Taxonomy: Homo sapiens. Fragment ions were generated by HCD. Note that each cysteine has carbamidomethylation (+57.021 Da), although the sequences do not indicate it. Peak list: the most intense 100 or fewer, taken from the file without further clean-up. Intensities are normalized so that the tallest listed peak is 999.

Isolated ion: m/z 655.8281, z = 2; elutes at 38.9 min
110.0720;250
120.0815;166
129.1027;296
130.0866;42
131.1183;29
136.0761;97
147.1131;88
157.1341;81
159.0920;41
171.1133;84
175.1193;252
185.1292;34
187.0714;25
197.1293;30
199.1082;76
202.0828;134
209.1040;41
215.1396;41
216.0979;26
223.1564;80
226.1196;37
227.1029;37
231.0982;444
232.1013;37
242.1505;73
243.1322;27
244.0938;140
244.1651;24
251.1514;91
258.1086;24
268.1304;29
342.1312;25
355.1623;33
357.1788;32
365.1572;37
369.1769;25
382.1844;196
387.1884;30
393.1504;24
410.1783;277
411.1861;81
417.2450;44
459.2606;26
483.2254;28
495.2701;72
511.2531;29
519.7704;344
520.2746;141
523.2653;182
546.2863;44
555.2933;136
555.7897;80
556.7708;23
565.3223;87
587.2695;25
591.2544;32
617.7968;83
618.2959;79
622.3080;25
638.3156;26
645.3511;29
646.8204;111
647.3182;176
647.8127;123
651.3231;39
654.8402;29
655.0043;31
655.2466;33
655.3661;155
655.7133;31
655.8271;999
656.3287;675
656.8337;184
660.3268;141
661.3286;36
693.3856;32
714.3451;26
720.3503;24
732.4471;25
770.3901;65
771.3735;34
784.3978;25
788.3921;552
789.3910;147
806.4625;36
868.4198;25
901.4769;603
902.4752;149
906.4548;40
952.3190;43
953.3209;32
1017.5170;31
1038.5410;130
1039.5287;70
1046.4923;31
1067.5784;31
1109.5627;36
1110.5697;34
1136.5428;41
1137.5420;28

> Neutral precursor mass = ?
The calculation (m/z − 1.00728) × 2 returns 1309.642 Da.

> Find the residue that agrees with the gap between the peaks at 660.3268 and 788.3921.
The observed gap, 128.0653, agrees with the residue mass of glutamine (Q), 128.0586.

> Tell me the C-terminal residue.
Arginine, symbol R.

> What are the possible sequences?
SNAHIQNELER, 0.99

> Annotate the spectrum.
[(110.0720, "imm(H)"), (175.1193, "y1+"), (202.0828, "b2+"), (209.1040, "internal AH"), (215.1396, "internal EL-CO"), (216.0979, "internal NE-CO"), (223.1564, "internal HI-CO"), (242.1505, "internal IQ"), (243.1322, "internal EL"), (244.0938, "internal NE"), (251.1514, "internal HI"), (357.1788, "internal NEL"), (382.1844, "a4+"), (393.1504, "b4-NH3+"), (410.1783, "b4+"), (417.2450, "y3+"), (495.2701, "a5+"), (511.2531, "y8-NH3++"), (519.7704, "y8++"), (520.2746, "y8++ M+1"), (523.2653, "b5+"), (546.2863, "y4+"), (555.2933, "y9++"), (555.7897, "y9++ M+1"), (646.8204, "p-H2O++"), (647.3182, "p-NH3++"), (651.3231, "b6+"), (655.8271, "p++"), (656.3287, "p++ M+1"), (656.8337, "p++ M+2"), (660.3268, "y5+"), (661.3286, "y5+ M+1"), (770.3901, "y6-H2O+"), (771.3735, "y6-NH3+"), (788.3921, "y6+"), (789.3910, "y6+ M+1"), (901.4769, "y7+"), (902.4752, "y7+ M+1"), (1038.5410, "y8+"), (1109.5627, "y9+"), (1110.5697, "y9+ M+1"), (1136.5428, "b10+"), (1137.5420, "b10+ M+1")]

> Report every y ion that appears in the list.
y1, y3, y4, y5, y6, y7, y8 and y9.

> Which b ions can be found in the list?
b2, b4, b5, b6 and b10.

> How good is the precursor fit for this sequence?
m/z (calc) = 655.8260; error = +3.2 ppm.

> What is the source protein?
DNA-directed RNA polymerase II subunit RPB1 (POLR2A, P24928), residues 944 to 954.